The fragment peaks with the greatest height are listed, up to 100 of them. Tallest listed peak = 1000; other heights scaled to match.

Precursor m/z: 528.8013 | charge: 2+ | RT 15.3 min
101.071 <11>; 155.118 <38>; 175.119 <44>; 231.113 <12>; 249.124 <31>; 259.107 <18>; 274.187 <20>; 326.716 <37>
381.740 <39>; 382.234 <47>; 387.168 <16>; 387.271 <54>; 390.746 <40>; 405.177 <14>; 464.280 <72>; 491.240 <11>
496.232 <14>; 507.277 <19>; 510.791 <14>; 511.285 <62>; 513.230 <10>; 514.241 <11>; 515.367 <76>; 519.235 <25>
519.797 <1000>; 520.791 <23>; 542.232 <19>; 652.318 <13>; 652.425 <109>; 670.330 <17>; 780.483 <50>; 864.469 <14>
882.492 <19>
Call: EFQHKLVR
Match confidence: 99%
Theoretical neutral mass: 1055.5876 Da
Mass error: +0.4 ppm
Matched intensity: 87%
Bonds covered: 7 of 7
Residues the ladder does not order: none
Marked peaks: imm. Q at 101.071, y1 at 175.119, a2 at 249.124, b2-H2O at 259.107, y2 at 274.187, y5^2 at 326.716, y6-NH3^2 at 382.234, b3-H2O at 387.168, y3 at 387.271, y6^2 at 390.746, b3 at 405.177, y7^2 at 464.280, a4 at 514.241, y4 at 515.367, prec-H2O^2 at 519.797, b4 at 542.232, b5-H2O at 652.318, y5 at 652.425, b5 at 670.330, y6 at 780.483, b7-H2O at 864.469, b7 at 882.492

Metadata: The sample: run type: standard. Fragmentation method: HCD. Origin: chemical peptide synthesis.